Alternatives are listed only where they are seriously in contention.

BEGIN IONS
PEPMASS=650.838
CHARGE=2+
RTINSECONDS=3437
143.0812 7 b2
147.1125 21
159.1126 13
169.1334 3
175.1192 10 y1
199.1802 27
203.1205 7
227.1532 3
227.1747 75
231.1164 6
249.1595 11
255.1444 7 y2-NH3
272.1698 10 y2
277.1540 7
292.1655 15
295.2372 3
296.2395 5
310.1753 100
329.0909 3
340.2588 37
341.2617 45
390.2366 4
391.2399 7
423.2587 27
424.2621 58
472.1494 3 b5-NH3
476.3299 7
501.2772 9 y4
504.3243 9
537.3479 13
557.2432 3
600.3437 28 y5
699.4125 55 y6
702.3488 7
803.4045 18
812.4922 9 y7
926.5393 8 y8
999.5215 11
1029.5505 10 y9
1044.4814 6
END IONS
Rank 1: AAECNIVVTQPR [99%]
Mods: none | Elemental formula: C54H93N17O18S | Calculated mass: 1299.6605 Da | Matched intensity: 22% | Bonds covered: 9 of 11 | From protein: ATP-dependent RNA helicase A (Dhx9, A0A8I6ABZ7) | Species: Rattus norvegicus | Order taken from the database: T9-Q10

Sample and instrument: Sample species: Rattus norvegicus. Conditions of this sample: material: beta cell line (insulinoma cells); extract: anti-FLAG co-immunoprecipitate, on-bead tryptic digest. The protein sample was treated with trypsin for digestion. Note that the data were acquired on Q Exactive with HCD fragmentation.